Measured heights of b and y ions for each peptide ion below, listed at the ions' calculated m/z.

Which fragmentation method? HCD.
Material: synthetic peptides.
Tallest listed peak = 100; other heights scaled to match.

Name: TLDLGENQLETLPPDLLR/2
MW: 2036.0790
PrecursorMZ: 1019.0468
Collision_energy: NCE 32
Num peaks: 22
175.119 5 y1
215.139 5 b2
288.203 2 y2
330.166 15 b3
401.287 10 y3
443.250 1 b4
500.271 1 b5
516.314 2 y4
613.367 7 y5
629.314 2 b6
710.420 100 y6
743.357 2 b7
823.504 8 y7
871.416 4 b8
924.551 13 y8
984.500 2 b9
1053.594 15 y9
1166.678 12 y10
1294.737 4 y11
1408.779 6 y12
1537.822 2 y13
1594.844 6 y14

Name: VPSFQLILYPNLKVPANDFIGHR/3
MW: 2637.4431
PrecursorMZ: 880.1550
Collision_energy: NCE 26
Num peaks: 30
175.119 3 y1
197.128 7 b2
284.160 4 b3
431.229 4 b4
513.759 16 y9++
559.287 9 b5
563.294 6 y10++
627.341 4 y11++
629.352 9 y5
672.372 10 b6
757.443 9 b13++
785.456 13 b7
789.431 21 y14++
806.977 40 b14++
858.422 5 y7
870.963 31 y15++
898.540 9 b8
927.505 27 y16++
984.047 28 y17++
1026.512 100 y9
1040.589 18 y18++
1061.603 16 b9
1104.618 15 y19++
1125.580 20 y10
1178.152 7 y20++
1221.668 17 y21++
1253.675 4 y11
1272.699 5 b11
1385.783 7 b12
1577.855 4 y14

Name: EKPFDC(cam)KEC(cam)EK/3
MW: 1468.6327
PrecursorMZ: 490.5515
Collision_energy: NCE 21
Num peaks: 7
427.181 48 y6++
558.228 2 y8++
565.229 2 y4
597.750 2 b9++
606.755 100 y9++
617.293 9 b5
662.271 2 b10++

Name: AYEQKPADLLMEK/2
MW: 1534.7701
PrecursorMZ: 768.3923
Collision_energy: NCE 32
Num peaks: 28
147.113 16 y1
235.108 43 b2
276.155 16 y2
364.150 20 b3
407.196 25 y3
452.214 2 b8++
458.744 2 y8++
492.209 9 b4
508.756 2 b9++
520.280 11 y4
522.792 4 y9++
586.821 3 y10++
620.304 4 b5
633.364 15 y5
651.342 5 y11++
717.357 1 b6
732.874 5 y12++
748.391 6 y6
788.394 2 b7
819.428 5 y7
903.421 6 b8
916.481 100 y8
1016.505 9 b9
1044.576 21 y9
1129.589 7 b10
1172.634 4 y10
1260.629 2 b11
1301.677 6 y11

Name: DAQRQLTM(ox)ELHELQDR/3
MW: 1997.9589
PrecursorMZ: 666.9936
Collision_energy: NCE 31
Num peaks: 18
175.119 45 y1
399.199 64 y6++
418.204 9 y3
455.741 27 y7++
531.289 36 y4
545.253 18 b9++
660.331 73 y5
670.325 27 b11++
712.374 18 b6
734.846 18 b12++
791.388 9 b13++
797.390 100 y6
813.421 18 b7
910.474 18 y7
912.931 18 b15++
1039.517 18 y8
1089.499 27 b9
1202.583 27 b10

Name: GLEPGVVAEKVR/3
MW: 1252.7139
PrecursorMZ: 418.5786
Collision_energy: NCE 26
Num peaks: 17
171.113 20 b2
175.119 2 y1
274.187 1 y2
300.155 3 b3
301.685 2 y5++
351.219 9 y6++
400.753 3 y7++
402.282 3 y3
429.264 15 y8++
477.790 100 y9++
531.325 5 y4
542.311 11 y10++
553.298 3 b6
602.362 17 y5
701.430 16 y6
800.499 2 y7
857.520 5 y8

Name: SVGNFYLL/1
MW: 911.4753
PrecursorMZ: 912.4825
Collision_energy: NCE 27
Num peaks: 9
187.108 30 b2
244.129 6 b3
245.186 16 y2
358.172 38 b4
408.249 13 y3
505.241 100 b5
555.318 12 y4
668.304 52 b6
781.388 32 b7

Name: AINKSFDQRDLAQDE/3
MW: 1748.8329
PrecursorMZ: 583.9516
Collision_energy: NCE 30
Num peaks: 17
148.060 78 y1
185.128 38 b2
263.087 100 y2
299.171 17 b3
391.146 8 y3
427.266 14 b4
462.183 5 y4
514.298 7 b5
530.780 8 b9++
588.294 53 b10++
644.836 51 b11++
680.354 62 b12++
744.384 51 b13++
776.394 17 b7
783.363 14 y13++
801.897 66 b14++
1175.580 11 b10

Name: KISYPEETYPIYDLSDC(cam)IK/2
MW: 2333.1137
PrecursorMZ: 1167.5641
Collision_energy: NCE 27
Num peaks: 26
147.113 8 y1
242.186 6 b2
420.228 16 y3
492.282 42 b4
535.254 8 y4
622.286 13 y5
718.377 7 b6
735.371 31 y6
800.383 9 b13++
847.420 11 b7
850.398 12 y7
921.927 32 y15++
948.467 8 b8
1003.459 14 y16++
1013.461 14 y8
1111.531 32 b9
1223.598 100 y10
1321.667 10 b11
1386.661 30 y11
1484.731 7 b12
1487.709 26 y12
1599.758 16 b13
1616.751 15 y13
1712.842 8 b14
1842.847 92 y15
1914.901 8 b16